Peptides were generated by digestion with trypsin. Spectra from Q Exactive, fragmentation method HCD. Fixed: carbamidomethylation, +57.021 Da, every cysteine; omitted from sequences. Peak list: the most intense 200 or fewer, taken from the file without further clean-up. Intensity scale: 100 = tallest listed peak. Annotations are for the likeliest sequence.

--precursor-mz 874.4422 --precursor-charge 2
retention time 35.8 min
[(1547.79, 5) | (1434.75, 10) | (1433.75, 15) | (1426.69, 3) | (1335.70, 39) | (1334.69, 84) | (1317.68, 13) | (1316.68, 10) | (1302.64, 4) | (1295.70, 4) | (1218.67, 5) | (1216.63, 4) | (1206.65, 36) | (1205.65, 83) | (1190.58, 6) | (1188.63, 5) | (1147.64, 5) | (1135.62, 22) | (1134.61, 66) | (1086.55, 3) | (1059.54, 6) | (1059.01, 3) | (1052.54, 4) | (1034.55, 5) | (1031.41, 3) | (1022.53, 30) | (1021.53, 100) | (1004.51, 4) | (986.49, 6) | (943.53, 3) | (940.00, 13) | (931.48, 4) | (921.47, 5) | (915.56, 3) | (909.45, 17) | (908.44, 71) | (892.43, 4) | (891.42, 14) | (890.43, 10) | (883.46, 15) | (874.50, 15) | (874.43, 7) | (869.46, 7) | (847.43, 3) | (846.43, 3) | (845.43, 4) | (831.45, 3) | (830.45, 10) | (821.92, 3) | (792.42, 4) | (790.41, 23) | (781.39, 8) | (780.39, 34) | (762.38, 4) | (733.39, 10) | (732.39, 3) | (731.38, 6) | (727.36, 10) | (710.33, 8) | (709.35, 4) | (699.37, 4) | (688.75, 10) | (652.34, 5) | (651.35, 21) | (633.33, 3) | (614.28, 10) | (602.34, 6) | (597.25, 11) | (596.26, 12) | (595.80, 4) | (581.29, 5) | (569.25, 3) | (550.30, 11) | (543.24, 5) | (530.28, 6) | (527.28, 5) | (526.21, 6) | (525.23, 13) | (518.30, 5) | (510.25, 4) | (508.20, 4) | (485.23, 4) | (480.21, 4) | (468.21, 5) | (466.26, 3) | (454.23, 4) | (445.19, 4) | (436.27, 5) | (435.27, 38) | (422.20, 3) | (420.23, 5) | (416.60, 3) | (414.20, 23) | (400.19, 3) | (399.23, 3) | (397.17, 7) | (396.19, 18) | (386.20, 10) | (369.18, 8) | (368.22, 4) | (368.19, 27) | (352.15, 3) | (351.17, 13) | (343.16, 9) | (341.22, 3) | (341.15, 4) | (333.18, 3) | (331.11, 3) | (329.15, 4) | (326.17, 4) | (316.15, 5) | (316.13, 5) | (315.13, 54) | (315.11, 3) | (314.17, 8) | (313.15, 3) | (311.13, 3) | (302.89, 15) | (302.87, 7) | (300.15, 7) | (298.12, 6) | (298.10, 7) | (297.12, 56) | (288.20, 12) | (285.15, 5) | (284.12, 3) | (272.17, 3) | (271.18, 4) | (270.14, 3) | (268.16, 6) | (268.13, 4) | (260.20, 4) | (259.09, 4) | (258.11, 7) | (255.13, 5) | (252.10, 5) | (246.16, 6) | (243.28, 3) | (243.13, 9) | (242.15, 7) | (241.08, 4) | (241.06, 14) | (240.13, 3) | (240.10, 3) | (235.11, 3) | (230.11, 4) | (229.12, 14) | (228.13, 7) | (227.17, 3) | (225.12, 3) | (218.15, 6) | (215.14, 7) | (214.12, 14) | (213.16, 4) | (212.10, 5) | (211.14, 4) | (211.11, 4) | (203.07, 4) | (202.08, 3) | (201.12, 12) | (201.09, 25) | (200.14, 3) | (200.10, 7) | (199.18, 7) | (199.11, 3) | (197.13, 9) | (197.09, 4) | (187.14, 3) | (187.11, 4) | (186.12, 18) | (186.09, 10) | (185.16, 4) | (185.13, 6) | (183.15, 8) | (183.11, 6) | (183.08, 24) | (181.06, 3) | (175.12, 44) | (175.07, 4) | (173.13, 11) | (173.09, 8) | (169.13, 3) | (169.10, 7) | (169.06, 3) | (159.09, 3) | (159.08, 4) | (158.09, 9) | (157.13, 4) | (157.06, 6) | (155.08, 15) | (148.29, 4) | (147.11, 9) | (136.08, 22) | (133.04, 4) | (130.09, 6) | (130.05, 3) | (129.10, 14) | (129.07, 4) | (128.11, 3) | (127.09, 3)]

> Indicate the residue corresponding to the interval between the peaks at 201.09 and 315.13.
The distance between the peaks is 114.04, which fits the residue mass of asparagine (N), 114.04.

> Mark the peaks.
- y1, 175.12
- y2, 288.20
- y3, 435.27
- y4, 550.30
- y5, 651.35
- y6, 780.39
- y7, 908.44
- y8, 1021.53
- y9, 1134.61
- y10, 1205.65
- y11, 1334.69
- y12, 1433.75
- y13, 1547.79
- b2, 201.09
- b3, 315.13
- b4, 414.20
- b5, 543.24
- b6, 614.28
- b7, 727.36
- y1-NH3, 158.09
- y2-NH3, 271.18
- y5-H2O, 633.33
- y6-H2O, 762.38
- y7-H2O, 890.43
- y7-NH3, 891.42
- y8-NH3, 1004.51
- y10-NH3, 1188.63
- y11-H2O, 1316.68
- b2-H2O, 183.08
- b3-H2O, 297.12
- b3-NH3, 298.10
- b4-H2O, 396.19
- b4-NH3, 397.17
- b5-H2O, 525.23
- b5-NH3, 526.21
- b6-H2O, 596.26
- b6-NH3, 597.25
- b7-H2O, 709.35
- b7-NH3, 710.33
- a2, 173.09
- a4, 386.20
- internal AL-CO, 157.13
- internal AL, 185.13
- internal AN, 186.09
- internal NV-CO, 186.12
- internal LI-CO, 199.18
- internal VE-CO, 201.12
- internal VE-H2O, 211.11
- internal NV, 214.12
- internal LI, 227.17
- internal VE, 229.12
- internal QE-CO, 230.11
- internal QE-H2O, 240.10
- internal IQ, 242.15
- internal QE, 258.11
- internal ANV, 285.15
- internal VEA, 300.15
- internal EAL, 314.17
- internal NVE, 343.16
- b3-H2O M+1, 298.12
- b3 M+1, 316.13
- y3 M+1, 436.27
- y5 M+1, 652.34
- y6 M+1, 781.39
- y7-NH3 M+1, 892.43
- y7 M+1, 909.45
- y8 M+1, 1022.53
- y9 M+1, 1135.62
- y10 M+1, 1206.65
- y11-H2O M+1, 1317.68
- y11 M+1, 1335.70
- y12 M+1, 1434.75

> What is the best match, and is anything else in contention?
EANVEALIQETDFLR (99%)